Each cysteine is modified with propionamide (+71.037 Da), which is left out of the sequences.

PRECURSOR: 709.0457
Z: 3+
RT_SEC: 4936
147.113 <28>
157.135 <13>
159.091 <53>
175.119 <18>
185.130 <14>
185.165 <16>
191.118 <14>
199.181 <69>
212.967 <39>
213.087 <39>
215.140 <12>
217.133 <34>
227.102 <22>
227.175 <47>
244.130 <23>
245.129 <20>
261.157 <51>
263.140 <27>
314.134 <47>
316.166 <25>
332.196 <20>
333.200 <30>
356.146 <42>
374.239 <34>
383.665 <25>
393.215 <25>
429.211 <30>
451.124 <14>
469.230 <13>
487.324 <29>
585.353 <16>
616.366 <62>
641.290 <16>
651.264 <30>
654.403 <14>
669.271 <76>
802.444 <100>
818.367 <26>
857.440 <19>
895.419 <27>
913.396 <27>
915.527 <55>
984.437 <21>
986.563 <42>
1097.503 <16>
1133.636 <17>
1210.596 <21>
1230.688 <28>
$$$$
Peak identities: y1 = 147.11, y2 = 261.16, y3 = 374.24, y4 = 487.32, y5 = 616.37, y6 = 802.44, y7 = 915.53, y8 = 986.56, y9 = 1133.64, y10 = 1230.69, b2 = 227.18, b11 = 1210.60, y2-17 = 244.13, y6-17^2 = 393.22, a2 = 199.18, int. AL-28 = 157.14, int. AL = 185.13, int. PD = 213.09, int. PF-28 = 217.13, int. PE = 227.10, int. PF = 245.13, int. PDT = 314.13, int. PFA = 316.17, int. FAL = 332.20, int. PEE = 356.15, int. LWE = 429.21, int. PDTPEE = 669.27, imm. W = 159.09
Peptide call: ILPDTPEEPFALWEILNK
Estimated confidence: secure, 99%
Lower-ranked matches: none found
Chemical formula: C101H153N21O29
Calculated monoisotopic mass: 2124.1143 Da
Precursor mass error: +0.5 ppm
Explained intensity: 72%
From protein: Collagen alpha-1(XIV) chain (COL14A1, E1BA17)
Location: 1303-1320
Observed mass: 2124.115 Da
Order not fixed by the main ion series: P3-E8

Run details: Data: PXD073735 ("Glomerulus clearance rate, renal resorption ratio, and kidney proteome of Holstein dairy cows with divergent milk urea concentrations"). Taxonomy: Bos taurus. Experimental condition: strain: German Holstein; material: kidney cortex and medulla; medium: total mixed ration, 15% crude protein. The peptides come from proteins digested with trypsin. The instrument was Q Exactive HF.